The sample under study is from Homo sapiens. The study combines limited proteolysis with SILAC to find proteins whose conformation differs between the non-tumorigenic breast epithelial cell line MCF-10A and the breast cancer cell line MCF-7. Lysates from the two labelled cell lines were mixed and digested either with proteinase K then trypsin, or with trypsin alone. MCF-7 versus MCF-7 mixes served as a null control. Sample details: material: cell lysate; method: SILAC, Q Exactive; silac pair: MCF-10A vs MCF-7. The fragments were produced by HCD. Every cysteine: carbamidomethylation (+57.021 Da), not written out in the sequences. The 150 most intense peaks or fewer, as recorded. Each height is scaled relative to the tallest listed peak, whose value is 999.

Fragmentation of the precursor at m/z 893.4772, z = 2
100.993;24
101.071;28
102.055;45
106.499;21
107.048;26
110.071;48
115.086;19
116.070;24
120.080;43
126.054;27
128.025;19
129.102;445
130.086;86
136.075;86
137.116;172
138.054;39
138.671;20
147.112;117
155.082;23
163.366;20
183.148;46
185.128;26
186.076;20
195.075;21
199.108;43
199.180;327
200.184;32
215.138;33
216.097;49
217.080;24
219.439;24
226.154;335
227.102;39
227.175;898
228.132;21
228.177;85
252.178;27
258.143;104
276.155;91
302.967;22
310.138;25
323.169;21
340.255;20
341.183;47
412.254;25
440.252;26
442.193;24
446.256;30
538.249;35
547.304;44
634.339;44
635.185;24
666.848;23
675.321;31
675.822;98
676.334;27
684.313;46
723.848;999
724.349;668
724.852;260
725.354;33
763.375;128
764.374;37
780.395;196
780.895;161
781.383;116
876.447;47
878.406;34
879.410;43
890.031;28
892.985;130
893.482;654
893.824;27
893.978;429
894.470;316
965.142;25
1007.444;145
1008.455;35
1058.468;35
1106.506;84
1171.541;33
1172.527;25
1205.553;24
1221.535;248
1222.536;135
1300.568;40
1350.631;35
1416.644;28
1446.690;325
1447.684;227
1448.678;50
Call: ILLPKDVEDESTGLEK
Conf.: 99%
Other candidates: -
Mods: none
Elemental formula: C78H132N18O29
Calculated mass: 1784.9408 Da
Intensity explained: 66%
Protein: Serpin B5 (SERPINB5, P36952)
Location: 230-245
Taxon: Homo sapiens
Measured neutral mass: 1784.940 Da
Fragment annotation:
- y1 +K, 147.112
- y2 +E, 276.155
- y4 +GL, 446.256
- y5 +T, 547.304
- y6 +S, 634.339
- y7 +E, 763.375
- y8 +D, 878.406
- y9 +E, 1007.444
- y10 +V, 1106.506
- y11 +D, 1221.535
- y12^2 +K, 675.321
- y13 +P, 1446.690
- y13^2, 723.848
- y14^2 +L, 780.395
- b2 +IL, 227.175
- b3 +L, 340.255
- y1-H2O, 129.102
- y1-NH3, 130.086
- y2-H2O, 258.143
- a2, 199.180
- internal ES, 217.080
- internal PK, 226.154
- internal PKD, 341.183
- internal PKDVED, 684.313
- imm E, 102.055
- a2 M+1, 200.184
- b2 M+1, 228.177
- y13^2 M+1, 724.349
- y13^2 M+2, 724.852
- y13^2 M+3, 725.354
- y7 M+1, 764.374
- y14^2 M+1, 780.895
- y9 M+1, 1008.455
- y11 M+1, 1222.536
- y13 M+1, 1447.684
- y13 M+2, 1448.678